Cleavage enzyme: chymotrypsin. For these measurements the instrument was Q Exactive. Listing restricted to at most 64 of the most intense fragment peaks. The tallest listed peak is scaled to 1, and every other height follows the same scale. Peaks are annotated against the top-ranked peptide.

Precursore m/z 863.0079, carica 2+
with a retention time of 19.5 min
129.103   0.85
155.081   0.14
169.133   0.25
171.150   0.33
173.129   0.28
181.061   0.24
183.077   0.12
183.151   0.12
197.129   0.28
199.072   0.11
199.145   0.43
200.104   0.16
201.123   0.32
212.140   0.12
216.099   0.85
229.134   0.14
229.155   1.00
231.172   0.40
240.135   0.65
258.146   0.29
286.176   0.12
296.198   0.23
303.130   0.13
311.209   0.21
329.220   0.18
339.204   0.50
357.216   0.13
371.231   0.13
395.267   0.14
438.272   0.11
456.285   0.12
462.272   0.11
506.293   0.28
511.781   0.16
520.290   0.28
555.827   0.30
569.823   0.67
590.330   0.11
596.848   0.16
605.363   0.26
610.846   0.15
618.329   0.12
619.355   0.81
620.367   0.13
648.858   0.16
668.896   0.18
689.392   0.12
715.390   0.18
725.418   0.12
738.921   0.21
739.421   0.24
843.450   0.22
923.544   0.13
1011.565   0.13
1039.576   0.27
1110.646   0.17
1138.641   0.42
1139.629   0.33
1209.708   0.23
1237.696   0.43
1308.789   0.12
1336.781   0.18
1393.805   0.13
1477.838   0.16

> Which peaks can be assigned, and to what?
199.072 is b2-17, 216.099 is b2, 231.172 is y2, 240.135 is int. VGT-18, 258.146 is int. VGT, 296.198 is int. PVV, 303.130 is b3, 357.216 is int. VVGT, 371.231 is y4-18, 395.267 is int. PVVV, 511.781 is b9-17^2, 520.290 is b9^2, 569.823 is b10^2, 610.846 is b11-17^2, 619.355 is b11^2, 668.896 is b12^2, 715.390 is b6, 738.921 is b14-18^2, 739.421 is b14-17^2, 843.450 is b7, 1039.576 is b9, 1110.646 is a10, 1138.641 is b10, 1209.708 is a11, 1237.696 is b11, 1308.789 is a12, 1336.781 is b12, 1393.805 is b13, 1477.838 is b14-17

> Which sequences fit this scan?
SQSKQRQPVVVVGTVL
Certainty: confident
Next best: -

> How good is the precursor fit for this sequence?
The deviation from the calculated m/z of 863.0045 is +3.9 ppm.

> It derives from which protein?
Penicillin-binding protein activator LpoB (NITMOv2_3177, A0A0K2GF46), residues 69 to 84.